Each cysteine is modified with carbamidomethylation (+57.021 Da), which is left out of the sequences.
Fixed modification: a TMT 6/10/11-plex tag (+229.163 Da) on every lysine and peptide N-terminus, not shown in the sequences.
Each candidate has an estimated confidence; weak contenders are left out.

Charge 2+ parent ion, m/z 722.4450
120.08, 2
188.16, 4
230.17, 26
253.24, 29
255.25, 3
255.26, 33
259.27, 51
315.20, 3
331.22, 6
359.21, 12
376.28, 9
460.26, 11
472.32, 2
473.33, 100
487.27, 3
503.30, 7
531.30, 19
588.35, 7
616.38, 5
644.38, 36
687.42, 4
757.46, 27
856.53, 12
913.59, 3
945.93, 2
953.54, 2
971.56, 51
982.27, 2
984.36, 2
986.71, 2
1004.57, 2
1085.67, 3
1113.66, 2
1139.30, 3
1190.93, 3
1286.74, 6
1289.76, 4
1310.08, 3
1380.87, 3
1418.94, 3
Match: ETALLVDPK
Reliability: 0.99
Competing matches: none found
Theoretical neutral mass: 1442.8750 Da
Explained intensity: 67%
Bonds covered: 8 of 8
Protein match: Aminopeptidase (MGAL_10B019629, A0A8B6D196)
Residues: 355-363
Observed mass: 1442.875 Da
Residues whose order the peaks leave open: none
Peak identities:
y2	473.33
b7	971.56
b4	644.38
b5	757.46
intact tag	230.17
b3	531.30
b1	359.21
b6	856.53
b2	460.26
y1	376.28
y3	588.35
a3	503.30
a1	331.22
a4	616.38
y4	687.42
y6	913.59
y8	1085.67
b7-H2O	953.54

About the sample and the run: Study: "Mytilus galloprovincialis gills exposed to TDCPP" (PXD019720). The sample derives from Mytilus galloprovincialis. Sample details: run type: fraction series; material: gills; mixed conditions: control, solvent control (acetone) and TDCPP 10 µg/L at 7 and 28 days; extract: high pH reversed-phase peptide fraction; fraction: fraction 4. Digestion was done with trypsin. Instrument = LTQ Orbitrap Elite.